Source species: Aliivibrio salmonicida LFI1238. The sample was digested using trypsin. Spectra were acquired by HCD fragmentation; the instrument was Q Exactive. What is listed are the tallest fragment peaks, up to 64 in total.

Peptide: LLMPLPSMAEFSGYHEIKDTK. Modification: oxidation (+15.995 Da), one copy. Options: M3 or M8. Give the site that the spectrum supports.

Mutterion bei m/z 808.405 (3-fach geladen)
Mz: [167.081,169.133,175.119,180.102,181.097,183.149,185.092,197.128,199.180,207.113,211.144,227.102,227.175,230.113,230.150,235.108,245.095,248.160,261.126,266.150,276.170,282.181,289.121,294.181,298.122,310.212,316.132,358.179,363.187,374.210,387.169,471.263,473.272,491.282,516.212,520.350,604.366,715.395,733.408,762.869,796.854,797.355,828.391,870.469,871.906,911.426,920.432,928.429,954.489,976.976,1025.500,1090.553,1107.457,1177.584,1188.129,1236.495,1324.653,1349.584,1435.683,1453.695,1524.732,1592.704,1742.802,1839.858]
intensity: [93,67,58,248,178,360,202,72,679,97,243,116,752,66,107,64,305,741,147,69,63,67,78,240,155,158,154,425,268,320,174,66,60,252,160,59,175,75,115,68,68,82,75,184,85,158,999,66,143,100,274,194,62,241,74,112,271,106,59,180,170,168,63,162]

Localization to M3 is in line with b3 at 374.210, y16++ at 920.432 and y18++ at 1025.500; localization to M8 is not. The site is M3, that is, LLM[Oxidation]PLPSMAEFSGYHEIKDTK.

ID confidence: 99%
Fragment ions:
167.081: internal PS-H2O
183.149: internal PL-CO
185.092: internal PS
199.180: a2
207.113: internal FS-CO
211.144: internal PL
227.175: b2
230.150: y2-H2O
235.108: internal FS
245.095: internal M[Oxidation]P
248.160: y2
261.126: internal LM[Oxidation]
298.122: internal PSM-H2O
310.212: b3-CH4SO
316.132: internal PSM
358.179: internal LM[Oxidation]P
363.187: y3
374.210: b3
387.169: internal PSMA
471.263: b4
473.272: y4-H2O
491.282: y4
516.212: internal PSMAE
520.350: b5-CH4SO
604.366: y5
715.395: y6-H2O
733.408: y6
762.869: y13++
828.391: y14++
870.469: y7
871.906: y15++
911.426: y16-H2O++
920.432: y16++
976.976: y17++
1025.500: y18++
1090.553: y9
1177.584: y10
1324.653: y11
1435.683: y12-H2O
1453.695: y12
1524.732: y13
1742.802: y15
1839.858: y16